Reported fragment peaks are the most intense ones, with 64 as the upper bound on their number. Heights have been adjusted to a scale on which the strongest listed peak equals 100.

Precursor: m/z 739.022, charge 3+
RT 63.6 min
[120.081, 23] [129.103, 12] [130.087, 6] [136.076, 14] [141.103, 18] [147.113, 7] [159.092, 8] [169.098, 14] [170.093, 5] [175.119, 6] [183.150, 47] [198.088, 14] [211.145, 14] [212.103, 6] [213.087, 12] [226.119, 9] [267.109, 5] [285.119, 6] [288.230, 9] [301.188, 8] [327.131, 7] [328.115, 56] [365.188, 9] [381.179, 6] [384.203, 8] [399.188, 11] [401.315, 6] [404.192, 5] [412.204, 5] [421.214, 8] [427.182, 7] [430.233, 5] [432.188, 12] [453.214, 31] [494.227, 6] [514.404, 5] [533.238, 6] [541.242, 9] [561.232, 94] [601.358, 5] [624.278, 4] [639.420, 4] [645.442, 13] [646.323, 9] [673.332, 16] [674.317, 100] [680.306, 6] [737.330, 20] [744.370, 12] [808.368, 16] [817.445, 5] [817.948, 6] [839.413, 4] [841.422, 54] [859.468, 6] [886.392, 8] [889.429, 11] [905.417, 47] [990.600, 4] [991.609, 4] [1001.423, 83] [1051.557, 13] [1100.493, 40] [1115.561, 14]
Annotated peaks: y1 = 147.11 | y3 = 365.19 | y4 = 494.23 | y5 = 680.31 | y6 = 737.33 | y7 = 808.37 | y8 = 905.42 | y8++ = 453.21 | y10 = 1115.56 | b3 = 285.12 | b4 = 432.19 | b5 = 561.23 | b6 = 674.32 | b8 = 886.39 | b9 = 1001.42 | b10 = 1100.49 | y1-H2O = 129.10 | y1-NH3 = 130.09 | y3-CH4SO = 301.19 | y4-CH4SO = 430.23 | y6-CH4SO = 673.33 | y7-CH4SO = 744.37 | y8-CH4SO = 841.42 | y8-CH4SO++ = 421.21 | y10-CH4SO = 1051.56 | b2-H2O = 198.09 | b3-H2O = 267.11 | a4 = 404.19 | a5 = 533.24 | a6 = 646.32 | internal-PA-CO = 141.10 | internal-PA = 169.10 | internal-IP-CO = 183.15 | internal-IP = 211.15 | internal-PD = 213.09 | internal-PAG = 226.12 | internal-PDD = 328.12 | internal-PDDV = 427.18 | internal-PAGWE = 541.24 | Imm-F = 120.08 | Imm-W = 159.09
Assignment: QSS[-18.0106]FEIPDDVPLPAGWEM[+15.9949]AK
Match confidence: 40%
Next best: QS[-18.0106]SFEIPDDVPLPAGWEM[+15.9949]AK (prob. 30%); QSSFEIPD[-18.0106]DVPLPAGWEM[+15.9949]AK (prob. 5%); QSSFEIPDD[-18.0106]VPLPAGWEM[+15.9949]AK (prob. 5%)
The doubt is over which residue is modified.
Taxon: Homo sapiens | Precursor neutral mass: 2214.044 Da

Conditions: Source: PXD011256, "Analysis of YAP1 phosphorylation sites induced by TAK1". This one is from Homo sapiens. The sample: strain: HEK293T; material: cells; genotype: Flag-YAP with HA-TAK1 overexpression; extract: anti-Flag immunoprecipitate (YAP). Digest: trypsin. The spectra come from LTQ Orbitrap Elite, and fragmentation was by HCD.